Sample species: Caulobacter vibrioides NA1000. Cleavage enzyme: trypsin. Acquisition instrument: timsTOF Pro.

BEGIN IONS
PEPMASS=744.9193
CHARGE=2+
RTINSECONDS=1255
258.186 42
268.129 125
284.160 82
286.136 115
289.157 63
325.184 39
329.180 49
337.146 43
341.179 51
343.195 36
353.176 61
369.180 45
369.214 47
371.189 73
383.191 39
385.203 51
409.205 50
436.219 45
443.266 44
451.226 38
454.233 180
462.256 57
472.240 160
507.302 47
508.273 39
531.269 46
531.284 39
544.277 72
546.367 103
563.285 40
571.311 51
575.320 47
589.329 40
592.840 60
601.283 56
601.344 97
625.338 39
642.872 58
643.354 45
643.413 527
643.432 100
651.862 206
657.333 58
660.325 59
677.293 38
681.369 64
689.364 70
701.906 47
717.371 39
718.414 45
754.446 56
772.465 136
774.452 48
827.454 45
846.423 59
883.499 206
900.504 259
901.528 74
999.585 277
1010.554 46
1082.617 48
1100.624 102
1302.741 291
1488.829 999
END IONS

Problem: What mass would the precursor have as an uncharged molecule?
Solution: It is 1487.824 Da, since (m/z − 1.00728) × 2 gives that value.

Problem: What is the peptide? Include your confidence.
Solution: SVTTTVQEPGTIKK
How sure: 99%

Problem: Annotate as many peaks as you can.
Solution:
- 258.186: y2-17
- 329.180: internal-TVQ
- 369.214: internal-PGTI
- 371.189: b4-18
- 454.233: internal-VQEP
- 472.240: b5-18
- 546.367: y5
- 571.311: b6-18
- 589.329: b6
- 592.840: y11-17^2+
- 601.344: y11^2+
- 642.872: y12-18^2+
- 643.354: y12-17^2+
- 643.413: y6
- 651.862: y12^2+
- 717.371: b7
- 754.446: y7-18
- 772.465: y7
- 846.423: b8
- 883.499: y8-17
- 900.504: y8
- 999.585: y9
- 1082.617: y10-18
- 1100.624: y10
- 1302.741: y12
- 1488.829: parent